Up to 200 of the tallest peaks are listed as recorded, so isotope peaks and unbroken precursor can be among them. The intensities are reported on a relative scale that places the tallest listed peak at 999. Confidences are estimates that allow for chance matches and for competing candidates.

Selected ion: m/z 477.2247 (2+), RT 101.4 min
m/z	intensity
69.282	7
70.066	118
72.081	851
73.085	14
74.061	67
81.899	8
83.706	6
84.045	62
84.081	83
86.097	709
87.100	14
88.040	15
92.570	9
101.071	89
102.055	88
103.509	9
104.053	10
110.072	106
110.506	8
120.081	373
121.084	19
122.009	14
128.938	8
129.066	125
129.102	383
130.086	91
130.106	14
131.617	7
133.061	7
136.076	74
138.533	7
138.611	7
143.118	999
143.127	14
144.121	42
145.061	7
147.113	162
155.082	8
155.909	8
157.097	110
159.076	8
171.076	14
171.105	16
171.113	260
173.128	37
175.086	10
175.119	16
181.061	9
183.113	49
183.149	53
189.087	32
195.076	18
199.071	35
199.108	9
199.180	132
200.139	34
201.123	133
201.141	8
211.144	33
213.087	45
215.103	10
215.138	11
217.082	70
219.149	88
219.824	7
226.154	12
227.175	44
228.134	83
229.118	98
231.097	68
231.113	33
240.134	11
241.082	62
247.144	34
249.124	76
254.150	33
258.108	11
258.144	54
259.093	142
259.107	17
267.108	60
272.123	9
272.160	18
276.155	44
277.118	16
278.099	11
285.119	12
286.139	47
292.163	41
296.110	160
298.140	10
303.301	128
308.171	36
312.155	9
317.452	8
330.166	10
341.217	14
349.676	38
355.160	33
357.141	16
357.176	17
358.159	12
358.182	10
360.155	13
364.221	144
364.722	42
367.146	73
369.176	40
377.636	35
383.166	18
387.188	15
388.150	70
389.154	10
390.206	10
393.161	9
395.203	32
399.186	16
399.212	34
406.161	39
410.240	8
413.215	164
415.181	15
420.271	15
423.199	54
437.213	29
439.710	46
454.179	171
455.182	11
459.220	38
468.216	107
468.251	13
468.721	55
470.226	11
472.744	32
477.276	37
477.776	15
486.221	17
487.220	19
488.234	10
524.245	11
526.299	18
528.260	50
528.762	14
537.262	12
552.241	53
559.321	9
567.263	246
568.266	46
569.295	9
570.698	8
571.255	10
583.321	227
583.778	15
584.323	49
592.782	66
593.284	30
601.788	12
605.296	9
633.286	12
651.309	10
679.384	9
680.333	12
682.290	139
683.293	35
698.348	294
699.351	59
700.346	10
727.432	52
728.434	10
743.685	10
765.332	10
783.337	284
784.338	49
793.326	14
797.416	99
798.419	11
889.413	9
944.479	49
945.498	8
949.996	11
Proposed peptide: GLTDLSAC[Methylthio]K, confident
Molecular formula: C38H68N10O14S2
Mass error: -1.0 ppm
Intensity explained: 40%
Protein: Nucleolar protein 56 (Nop56, Q9D6Z1)
Position in protein: 135-143
Residues whose order the peaks leave open: G1-L2
Annotation: T immonium 74.061; K-NH3 immonium 84.081; L/I immonium 86.097; L/I immonium isotope 87.100; D immonium 88.040; y1-H2O 129.102; y1-NH3 130.086; y1-H2O isotope 130.106; a2 143.118; a2 isotope 144.121; y1 147.113; b2 171.113; b3-H2O 254.150; b3 272.160; y2-H2O 278.099; y2 296.110; int(LTD-H2O) 312.155; int(LTD) 330.166; y3 367.146; b4-H2O 369.176; y7-H2O++ 383.166; b4 387.188; y8-H2O++ 439.710; y4 454.179; y4 isotope 455.182; p-H2O++ 468.216; p-H2O++ isotope 468.721; y5 567.263; y5 isotope 568.266; b6-H2O 569.295; y6 682.290; y6 isotope 683.293; y7-H2O 765.332; y7 783.337; y7 isotope 784.338
Likely interfering peptide: AGVEEFVDGLHEK, charge 3, m/z 477.24; its peaks: b2 129.066; b3 228.134; y2 276.155; b4 357.176; y3 413.215; b5 486.221; y4 526.299; y5 583.321; b6 633.286; y6 698.348; y7 797.416; y8 944.479

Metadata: The sample derives from Mus musculus. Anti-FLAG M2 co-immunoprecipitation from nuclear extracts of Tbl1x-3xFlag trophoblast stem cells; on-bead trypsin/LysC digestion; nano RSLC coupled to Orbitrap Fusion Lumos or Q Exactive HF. Proteins were subjected to digestion with trypsin. Fragmented by HCD.